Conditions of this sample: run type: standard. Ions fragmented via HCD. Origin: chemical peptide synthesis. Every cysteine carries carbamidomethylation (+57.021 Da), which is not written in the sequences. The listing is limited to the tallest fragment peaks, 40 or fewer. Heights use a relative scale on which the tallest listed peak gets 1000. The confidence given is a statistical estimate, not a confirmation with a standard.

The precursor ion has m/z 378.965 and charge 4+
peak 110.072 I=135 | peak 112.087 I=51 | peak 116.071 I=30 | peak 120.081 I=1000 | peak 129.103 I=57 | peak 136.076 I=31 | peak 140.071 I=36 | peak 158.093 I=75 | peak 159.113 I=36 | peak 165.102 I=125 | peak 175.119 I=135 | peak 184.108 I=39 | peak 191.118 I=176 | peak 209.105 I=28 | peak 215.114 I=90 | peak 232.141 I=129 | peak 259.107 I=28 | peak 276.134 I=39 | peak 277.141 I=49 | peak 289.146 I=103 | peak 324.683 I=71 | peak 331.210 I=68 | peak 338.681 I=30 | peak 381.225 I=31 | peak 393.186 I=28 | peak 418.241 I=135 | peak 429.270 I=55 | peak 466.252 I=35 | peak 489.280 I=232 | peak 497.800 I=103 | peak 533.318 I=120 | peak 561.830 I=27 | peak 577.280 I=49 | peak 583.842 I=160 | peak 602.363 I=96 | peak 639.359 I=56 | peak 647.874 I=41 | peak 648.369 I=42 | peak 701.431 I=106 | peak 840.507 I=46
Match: AFQTAHRVIASVGR
Conf.: 0.99
Modifications: none; Theoretical neutral mass: 1511.8321 Da; Backbone bonds with an ion: 12 of 13
Explained peaks: y1 (175.119), y2 (232.141), y3 (331.210), y4 (418.241), y5 (489.280), y6 (602.363), y7 (701.431), y8(2+) (429.270), y9(2+) (497.800), y10(2+) (533.318), y11(2+) (583.842), y12(2+) (647.874), y1-NH3 (158.093), y2-NH3 (215.114), y8-NH3 (840.507), y12-NH3(2+) (639.359), a2 (191.118), int AH (209.105), int FQ (276.134), int TAHR (466.252), imm(H) (110.072), imm(R-NH3) (112.087), imm(F) (120.081), y12(2+)+i (648.369)